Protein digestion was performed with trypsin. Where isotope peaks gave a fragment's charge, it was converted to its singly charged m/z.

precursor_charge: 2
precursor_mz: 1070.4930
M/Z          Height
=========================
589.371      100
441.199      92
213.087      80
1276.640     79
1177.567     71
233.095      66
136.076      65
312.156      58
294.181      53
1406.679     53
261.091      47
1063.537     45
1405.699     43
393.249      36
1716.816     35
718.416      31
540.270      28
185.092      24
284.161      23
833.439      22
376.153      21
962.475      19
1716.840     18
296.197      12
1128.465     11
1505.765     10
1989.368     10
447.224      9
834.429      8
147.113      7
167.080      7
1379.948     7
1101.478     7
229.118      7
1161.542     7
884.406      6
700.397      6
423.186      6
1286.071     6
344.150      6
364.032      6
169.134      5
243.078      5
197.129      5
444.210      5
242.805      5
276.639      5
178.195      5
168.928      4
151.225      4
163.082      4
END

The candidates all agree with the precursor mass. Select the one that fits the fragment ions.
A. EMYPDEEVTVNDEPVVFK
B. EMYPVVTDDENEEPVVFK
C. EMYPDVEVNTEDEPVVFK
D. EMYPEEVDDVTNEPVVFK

Answer: C
Match counts for b and y ions: 8 for A, 7 for B, 13 for C and 7 for D.

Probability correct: 0.99
Assigned peaks: 147.113 (y1) | 294.181 (y2) | 393.249 (y3) | 589.371 (y5) | 718.416 (y6) | 833.439 (y7) | 962.475 (y8) | 1063.537 (y9) | 1177.567 (y10) | 1276.640 (y11) | 1405.699 (y12) | 1716.840 (y15) | 261.091 (b2) | 700.397 (y6-H2O) | 243.078 (b2-H2O) | 233.095 (a2) | 169.134 (int. PV-CO) | 185.092 (int. PD-CO) | 197.129 (int. PV) | 213.087 (int. PD) | 229.118 (int. VE) | 296.197 (int. PVV) | 312.156 (int. PDV) | 376.153 (int. YPD) | 441.199 (int. PDVE) | 444.210 (int. EVNT) | 540.270 (int. PDVEV) | 136.076 (Imm-Y)